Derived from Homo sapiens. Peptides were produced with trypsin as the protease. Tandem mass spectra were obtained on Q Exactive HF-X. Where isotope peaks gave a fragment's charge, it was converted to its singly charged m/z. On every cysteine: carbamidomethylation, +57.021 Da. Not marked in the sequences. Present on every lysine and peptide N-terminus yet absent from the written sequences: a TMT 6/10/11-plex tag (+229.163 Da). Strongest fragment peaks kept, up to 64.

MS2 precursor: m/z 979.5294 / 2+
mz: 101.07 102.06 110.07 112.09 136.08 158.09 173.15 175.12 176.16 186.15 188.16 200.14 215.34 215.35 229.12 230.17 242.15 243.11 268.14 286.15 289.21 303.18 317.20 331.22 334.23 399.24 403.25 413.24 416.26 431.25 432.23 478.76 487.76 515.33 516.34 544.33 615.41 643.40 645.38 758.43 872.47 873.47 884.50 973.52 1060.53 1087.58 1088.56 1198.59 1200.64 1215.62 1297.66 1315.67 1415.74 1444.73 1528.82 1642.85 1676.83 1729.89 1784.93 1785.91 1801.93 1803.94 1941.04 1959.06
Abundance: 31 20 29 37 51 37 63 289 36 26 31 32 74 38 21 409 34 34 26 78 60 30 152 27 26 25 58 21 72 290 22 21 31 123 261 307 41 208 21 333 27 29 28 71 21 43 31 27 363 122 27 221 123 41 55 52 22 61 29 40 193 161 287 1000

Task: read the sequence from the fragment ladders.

Converting the precursor at m/z 979.5294 (2+) to neutral mass gives 1957.044 Da.

From the C-terminus, the y series, with water plus one proton (19.018) as its origin:
y1 175.12: +156.10 = R
y2 303.18: +128.06 = Q
y3 416.26: +113.08 = L/I
y4 515.33: +99.07 = V
y ion 1200.64: +685.31 = a gap, left open
y ion 1315.67: +115.03 = D
From the final y ion to the full peptide (MH+): 642.38 = a gap, left open

Series: b; read from: N-terminus; start: a proton (1.007):
b1 317.20: +316.19 = S with the terminal +229.16
b2 431.25: +114.05 = N
b3 544.33: +113.08 = L/I
b4 643.40: +99.07 = V
b5 758.43: +115.03 = D
b6 872.47: +114.04 = N
b7 973.52: +101.05 = T
b9 1215.62: +242.10 = a gap that fits N + Q (order open)

From b 1215.62, y 515.33 and the neutral mass: 228.11 = a gap that fits D + L/I, or E + V, or M + P (order open)

Putting the steps together: SNLVDNT(242.10 Da)(228.11 Da)VLQR. This is not a full sequence. Leu and Ile weigh the same, so both are written L.

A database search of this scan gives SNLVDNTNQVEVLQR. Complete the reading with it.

The gap of 242.10 is NQ, calculated 242.102.
The gap of 228.11 is VE, calculated 228.111.
Total: 1957.043 Da calculated, 1957.044 Da from the precursor.

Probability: 99%
Ions assigned: 101.07 Q immonium | 102.06 E immonium | 112.09 R-NH3 immonium | 158.09 y(1)-NH3 | 175.12 y(1) | 229.12 int VE | 230.17 tag ion | 242.15 int LQ | 243.11 int NQ | 286.15 y(2)-NH3 | 289.21 a(1) | 303.18 y(2) | 317.20 b(1) | 399.24 y(3)-NH3 | 403.25 a(2) | 413.24 b(2)-H2O | 416.26 y(3) | 431.25 b(2) | 515.33 y(4) | 516.34 a(3) | 544.33 b(3) | 615.41 a(4) | 643.40 b(4) | 758.43 b(5) | 872.47 b(6) | 873.47 b(6) iso1 | 973.52 b(7) | 1198.59 b(9)-NH3 | 1200.64 y(10) | 1215.62 b(9) | 1297.66 b(10)-NH3 | 1315.67 y(11)